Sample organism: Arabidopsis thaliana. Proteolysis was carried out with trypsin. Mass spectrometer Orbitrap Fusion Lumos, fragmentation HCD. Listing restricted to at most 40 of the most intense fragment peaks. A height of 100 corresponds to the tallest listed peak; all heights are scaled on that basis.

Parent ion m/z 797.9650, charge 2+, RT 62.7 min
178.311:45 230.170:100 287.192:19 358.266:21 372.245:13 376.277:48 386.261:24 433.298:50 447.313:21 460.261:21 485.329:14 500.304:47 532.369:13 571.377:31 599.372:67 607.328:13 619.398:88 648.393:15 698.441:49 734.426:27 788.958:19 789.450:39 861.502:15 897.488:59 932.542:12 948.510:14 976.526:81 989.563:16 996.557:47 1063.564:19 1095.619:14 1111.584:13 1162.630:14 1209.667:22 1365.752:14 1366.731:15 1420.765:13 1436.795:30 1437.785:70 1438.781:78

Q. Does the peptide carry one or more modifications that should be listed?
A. Yes. Modification(s): a TMT 6/10/11-plex tag on the N-terminus and a TMT 6/10/11-plex tag on K11.

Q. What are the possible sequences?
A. (tmt)-GVNVVYDSVGK(tmt)
How sure: 0.99

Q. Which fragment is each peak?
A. tag ion 230.170 | b1 287.192 | a2 358.266 | y1 376.277 | b2 386.261 | y2 433.298 | b3 500.304 | y3 532.369 | a4 571.377 | b4 599.372 | y4 619.398 | b5 698.441 | y5 734.426 | p-H2O(2+) 788.958 | p-NH3(2+) 789.450 | b6 861.502 | y6 897.488 | b7 976.526 | y7 996.557 | b8 1063.564 | y8 1095.619 | b9 1162.630 | y9 1209.667